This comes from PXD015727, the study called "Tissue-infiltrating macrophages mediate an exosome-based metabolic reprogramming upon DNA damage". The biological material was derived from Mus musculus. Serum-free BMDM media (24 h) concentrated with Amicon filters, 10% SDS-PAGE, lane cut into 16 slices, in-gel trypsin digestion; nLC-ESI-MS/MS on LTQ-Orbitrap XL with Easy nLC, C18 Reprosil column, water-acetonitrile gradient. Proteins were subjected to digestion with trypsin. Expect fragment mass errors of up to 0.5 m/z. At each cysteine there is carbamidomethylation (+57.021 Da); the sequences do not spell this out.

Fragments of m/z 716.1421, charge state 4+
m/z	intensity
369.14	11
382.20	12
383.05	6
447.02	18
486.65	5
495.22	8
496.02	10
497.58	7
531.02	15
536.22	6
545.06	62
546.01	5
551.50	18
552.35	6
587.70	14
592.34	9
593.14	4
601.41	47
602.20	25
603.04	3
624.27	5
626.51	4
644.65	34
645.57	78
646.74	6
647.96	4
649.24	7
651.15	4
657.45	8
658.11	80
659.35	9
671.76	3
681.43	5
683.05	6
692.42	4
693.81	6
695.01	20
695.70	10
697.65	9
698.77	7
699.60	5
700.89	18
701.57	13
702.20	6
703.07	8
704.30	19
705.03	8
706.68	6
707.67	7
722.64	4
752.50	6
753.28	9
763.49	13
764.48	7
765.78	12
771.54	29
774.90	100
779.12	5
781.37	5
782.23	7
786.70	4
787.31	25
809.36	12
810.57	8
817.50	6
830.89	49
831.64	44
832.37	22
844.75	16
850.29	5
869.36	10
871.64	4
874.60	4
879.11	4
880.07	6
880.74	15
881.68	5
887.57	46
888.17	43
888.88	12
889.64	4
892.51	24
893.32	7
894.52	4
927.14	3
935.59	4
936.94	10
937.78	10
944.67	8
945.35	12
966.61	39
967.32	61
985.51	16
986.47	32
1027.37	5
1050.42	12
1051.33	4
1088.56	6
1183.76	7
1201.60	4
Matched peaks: 369.14 (y3); 645.57 (y12 2+); 774.90 (y14 2+); 830.89 (y15 2+); 887.57 (y16 2+); 936.94 (y17 2+); 985.51 (y18 2+); 1050.42 (y19 2+); 763.49 (b6); 382.20 (b6 2+); 892.51 (b7); 447.02 (b7 2+); 1088.56 (b9); 545.06 (b9 2+); 1201.60 (b10); 601.41 (b10 2+); 658.11 (b11 2+); 787.31 (b13 2+); 592.34 (y16 3+ or b10-H2O 2+); 764.48 (b6 iso1); 893.32 (b7 iso1)
Possible peptides:
* AWRHPDEPVLLEEPVVLALAEKHGR - high
Monoisotopic mass: 2860.5348 Da
Precursor error: +1.6 ppm
Matched intensity: 42%
Protein match: Aldo-keto reductase family 1 member A1 (Akr1a1, Q9JII6)
Location: 219-243